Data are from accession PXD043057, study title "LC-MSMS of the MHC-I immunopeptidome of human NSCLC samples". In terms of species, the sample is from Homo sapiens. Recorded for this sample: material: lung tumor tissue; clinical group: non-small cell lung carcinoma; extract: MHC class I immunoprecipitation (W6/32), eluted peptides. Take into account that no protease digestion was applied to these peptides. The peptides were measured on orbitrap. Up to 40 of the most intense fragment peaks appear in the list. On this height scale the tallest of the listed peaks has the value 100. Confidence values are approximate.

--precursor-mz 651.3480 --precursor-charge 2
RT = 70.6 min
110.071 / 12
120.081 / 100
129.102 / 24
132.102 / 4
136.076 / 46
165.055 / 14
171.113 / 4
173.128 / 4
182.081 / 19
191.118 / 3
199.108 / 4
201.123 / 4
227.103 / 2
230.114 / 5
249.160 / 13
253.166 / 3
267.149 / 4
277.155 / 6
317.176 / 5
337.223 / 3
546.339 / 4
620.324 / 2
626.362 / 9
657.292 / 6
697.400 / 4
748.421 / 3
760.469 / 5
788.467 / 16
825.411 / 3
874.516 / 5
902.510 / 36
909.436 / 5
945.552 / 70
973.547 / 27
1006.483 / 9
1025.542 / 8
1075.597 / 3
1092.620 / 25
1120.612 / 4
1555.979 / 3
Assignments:
immonium F: 120.081
a8+: 945.552
immonium Y: 136.076
b7+: 902.510
b8+: 973.547
a9+: 1092.620
y1+: 182.081
b6+: 788.467
a2+: 249.160
y8+: 1025.542
b2+: 277.155
a7+: 874.516
a6+: 760.469
b9+: 1120.612
b4+: 546.339
Peptide matches:
  YIIRLENAFY, probability 99%
Elemental formula: C63H92N14O16
Calculated monoisotopic mass: 1300.6816 Da
Backbone bonds with an ion: 6 of 9
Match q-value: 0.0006
Protein: Trafficking protein particle complex subunit 11 (TRAPPC11, Q7Z392)
Protein positions: 184-193
Protein's organism: Homo sapiens
Observed mass: 1300.681 Da